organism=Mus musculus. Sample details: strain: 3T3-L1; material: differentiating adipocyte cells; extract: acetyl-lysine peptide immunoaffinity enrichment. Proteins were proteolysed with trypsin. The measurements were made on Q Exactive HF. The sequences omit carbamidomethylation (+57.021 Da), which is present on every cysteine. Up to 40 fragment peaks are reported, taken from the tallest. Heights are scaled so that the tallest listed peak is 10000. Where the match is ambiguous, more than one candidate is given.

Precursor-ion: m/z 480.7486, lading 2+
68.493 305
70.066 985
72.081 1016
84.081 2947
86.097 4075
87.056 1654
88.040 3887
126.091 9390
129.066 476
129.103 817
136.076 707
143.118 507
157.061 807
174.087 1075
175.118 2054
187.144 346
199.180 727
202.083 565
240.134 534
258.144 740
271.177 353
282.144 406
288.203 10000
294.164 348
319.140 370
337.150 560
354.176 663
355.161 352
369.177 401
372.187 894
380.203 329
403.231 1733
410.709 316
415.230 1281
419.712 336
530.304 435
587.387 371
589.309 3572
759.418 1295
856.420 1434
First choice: NSK[Acetyl]WDLR
ID confidence: very high
Mods: acetylation on K3 | Explained intensity: 74% | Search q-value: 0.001 | Measured neutral mass: 959.483 Da | Residues the ladder does not order: N1-S2
Ions assigned: y2 (288.203), Imm-K(ac)-NH3 (126.091), Imm-L/I (86.097), Imm-D (88.040), y4 (589.309), y1 (175.118), y3 (403.231), a1 (87.056), y5 (759.418), a2 (174.087), b3 (372.187), int SK[Acetyl] (258.144), b3-H2O (354.176), b2 (202.083), b5^2 (337.150), int SK[Acetyl]-H2O (240.134), Imm-K(ac) (143.118), y2-NH3 (271.177), b3-NH3 (355.161)